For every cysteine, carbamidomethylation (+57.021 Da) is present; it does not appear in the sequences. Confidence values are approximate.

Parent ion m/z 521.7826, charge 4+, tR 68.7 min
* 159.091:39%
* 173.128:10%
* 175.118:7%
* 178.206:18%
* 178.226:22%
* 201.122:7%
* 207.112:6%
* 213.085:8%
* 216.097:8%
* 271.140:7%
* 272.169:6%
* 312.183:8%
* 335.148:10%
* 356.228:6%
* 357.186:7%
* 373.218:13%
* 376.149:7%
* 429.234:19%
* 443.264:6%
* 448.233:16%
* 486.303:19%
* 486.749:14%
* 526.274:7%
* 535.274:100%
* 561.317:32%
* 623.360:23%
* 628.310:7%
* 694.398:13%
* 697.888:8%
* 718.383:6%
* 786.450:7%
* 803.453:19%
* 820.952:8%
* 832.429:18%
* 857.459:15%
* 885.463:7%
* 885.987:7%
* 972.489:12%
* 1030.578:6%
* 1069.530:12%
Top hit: VTNEFVHINNLK[GG]LICR
Posterior probability: 0.99
Also possible: -
Calculated monoisotopic mass: 2083.0997 Da | Explained intensity: 21% | Backbone bonds with an ion: 9 of 15 | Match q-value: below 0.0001 | Protein match: Serine/threonine-protein phosphatase 6 catalytic subunit (PPP6C, O00743) | Protein positions: 220-235 | Order not fixed by the main ion series: V1-T2, N3-E4, F5-V6, H7-N9, N10-L11
Peak labels:
173.128  a(2)
175.118  y(1)
201.122  b(2)
335.148  y(2)
448.233  y(3)
561.317  y(4)
697.888  y(10)^2
803.453  y(5)
820.952  y(12)^2
1030.578  y(7)

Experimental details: Source species: Homo sapiens. Conditions of this sample: strain: HEK293T; material: cells; genotype: mysterin RING finger mutant (H4014N) overexpression; extract: K-ε-GG ubiquitin remnant peptide enrichment. Digestion: trypsin. Acquired on Orbitrap Fusion Lumos with HCD.